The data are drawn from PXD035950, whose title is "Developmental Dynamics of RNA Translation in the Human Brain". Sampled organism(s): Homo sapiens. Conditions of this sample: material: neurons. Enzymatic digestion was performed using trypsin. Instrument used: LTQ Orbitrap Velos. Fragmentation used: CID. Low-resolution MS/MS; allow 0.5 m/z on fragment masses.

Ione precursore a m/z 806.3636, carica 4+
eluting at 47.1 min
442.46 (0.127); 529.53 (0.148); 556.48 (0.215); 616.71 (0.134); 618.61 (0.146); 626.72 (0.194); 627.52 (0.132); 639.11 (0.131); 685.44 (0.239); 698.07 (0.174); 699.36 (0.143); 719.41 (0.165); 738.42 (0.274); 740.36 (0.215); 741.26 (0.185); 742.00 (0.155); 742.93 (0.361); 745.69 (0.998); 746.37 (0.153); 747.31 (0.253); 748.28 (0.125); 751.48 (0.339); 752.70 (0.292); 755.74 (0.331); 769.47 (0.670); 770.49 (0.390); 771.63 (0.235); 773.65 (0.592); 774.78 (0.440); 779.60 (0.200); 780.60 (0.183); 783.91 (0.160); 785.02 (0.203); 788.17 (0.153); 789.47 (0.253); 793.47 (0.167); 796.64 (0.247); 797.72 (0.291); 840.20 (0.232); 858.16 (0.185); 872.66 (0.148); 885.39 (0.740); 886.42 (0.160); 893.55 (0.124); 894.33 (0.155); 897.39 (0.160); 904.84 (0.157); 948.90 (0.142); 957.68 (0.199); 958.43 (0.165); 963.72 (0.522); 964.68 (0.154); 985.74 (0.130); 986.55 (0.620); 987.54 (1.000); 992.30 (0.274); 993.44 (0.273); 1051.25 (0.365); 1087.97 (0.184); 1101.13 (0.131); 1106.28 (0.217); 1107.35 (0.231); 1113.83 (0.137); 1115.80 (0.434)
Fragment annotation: none
Candidates: no reliable match